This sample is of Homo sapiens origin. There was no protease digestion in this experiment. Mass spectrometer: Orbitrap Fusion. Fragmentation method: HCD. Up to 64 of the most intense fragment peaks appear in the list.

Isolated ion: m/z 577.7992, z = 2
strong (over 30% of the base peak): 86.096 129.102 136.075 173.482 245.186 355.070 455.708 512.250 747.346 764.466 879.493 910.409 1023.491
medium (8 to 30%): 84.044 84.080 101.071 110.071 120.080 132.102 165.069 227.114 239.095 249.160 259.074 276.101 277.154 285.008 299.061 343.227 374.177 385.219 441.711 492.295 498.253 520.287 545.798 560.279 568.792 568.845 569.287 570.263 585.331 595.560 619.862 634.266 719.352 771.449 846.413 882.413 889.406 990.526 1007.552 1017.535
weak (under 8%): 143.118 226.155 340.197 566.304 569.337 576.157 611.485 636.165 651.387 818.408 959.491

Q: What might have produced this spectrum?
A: M[Oxidation]QDSRLYLI 99%

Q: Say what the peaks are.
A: y1+ at 132.102, y2+ at 245.186, y6+ at 764.466, y7+ at 879.493, y8+ at 1007.552, b2+ at 276.101, b5+ at 634.266, b6+ at 747.346, b6++ at 374.177, b7+ at 910.409, b7++ at 455.708, b8+ at 1023.491, b8++ at 512.250, y8-NH3+ at 990.526, b2-NH3+ at 259.074, b5-CH4SO+ at 570.263, b7-CH4SO+ at 846.413, b8-CH4SO+ at 959.491, a6+ at 719.352, a7+ at 882.413, prec-CH4SO++ at 545.798, prec-H2O++ at 568.792, prec-NH3++ at 569.287, internal LY-CO at 249.160, internal LY at 277.154, internal SRLY at 520.287, immonium Q-NH3 at 84.044, immonium L/I at 86.096, immonium Q at 101.071, immonium Y at 136.075

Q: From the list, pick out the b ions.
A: b2, b5, b6, b7 and b8.

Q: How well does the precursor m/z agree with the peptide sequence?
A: The theoretical value, m/z 577.7973, yields a relative error of +3.2 ppm.

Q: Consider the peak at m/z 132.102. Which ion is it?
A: For m/z 132.102, the assignment is y1+: the last residue (I), charge 1+.

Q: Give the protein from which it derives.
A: Cyclin-dependent kinase 1 (CDK1, P06493), residues 71 to 79.